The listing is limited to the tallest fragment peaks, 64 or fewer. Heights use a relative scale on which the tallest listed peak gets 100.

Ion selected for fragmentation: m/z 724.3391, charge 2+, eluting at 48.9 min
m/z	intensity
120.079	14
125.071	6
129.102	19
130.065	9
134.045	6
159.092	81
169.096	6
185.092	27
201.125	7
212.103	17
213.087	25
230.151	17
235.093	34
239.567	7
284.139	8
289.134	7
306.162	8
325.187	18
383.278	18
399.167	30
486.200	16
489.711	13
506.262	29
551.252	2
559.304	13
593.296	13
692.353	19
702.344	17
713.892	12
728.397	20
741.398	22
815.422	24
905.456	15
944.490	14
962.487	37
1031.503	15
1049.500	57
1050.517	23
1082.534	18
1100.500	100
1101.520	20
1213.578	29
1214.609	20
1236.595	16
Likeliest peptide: DPWSGGGVTKDITD (0.99)
Molecular formula: C62H94N16O24
Theoretical neutral mass: 1446.6627 Da
Mass error: +0.7 ppm
Source protein: Lysosomal Pro-X carboxypeptidase (PRCP, P42785)
Residues: 430-443
Measured neutral mass: 1446.664 Da
Residues whose order the peaks leave open: D1-P2, G6-V8, T9-D11
Fragment annotation: 134.045 -> y1 | 159.092 -> immonium W | 185.092 -> a2 | 201.125 -> internal VT | 213.087 -> b2 | 230.151 -> internal TK | 235.093 -> y2 | 284.139 -> internal PW | 399.167 -> b3 | 486.200 -> b4 | 692.353 -> y6 | 905.456 -> y9 | 962.487 -> y10 | 1031.503 -> y11-H2O | 1049.500 -> y11 | 1100.500 -> b11 | 1213.578 -> b12

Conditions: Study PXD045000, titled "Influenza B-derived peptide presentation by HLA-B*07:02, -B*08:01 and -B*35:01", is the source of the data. Origin (species): Homo sapiens. The study identifies influenza B virus peptides presented by HLA-B*07:02, -B*08:01 and -B*35:01, using C1R B-lymphoblastoid cells transfected with each allele, infected with influenza B or left uninfected, and profiling HLA class I immunopeptidomes. This deposit holds the uninfected C1R.B*07:02 and C1R.B*35:01 samples, each split into 9 peptide fraction pools. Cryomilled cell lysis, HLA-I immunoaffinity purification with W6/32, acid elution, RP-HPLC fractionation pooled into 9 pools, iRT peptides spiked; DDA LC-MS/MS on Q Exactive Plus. Sample details: strain: C1R.B*07:02; material: B-lymphoblastoid cells; genotype: transfected with HLA-B*07:02; treatment: uninfected; extract: HLA class I peptides immunopurified with W6/32 antibody; fraction: pool 5. Was there a digestion step? No, the peptides were measured without protease treatment.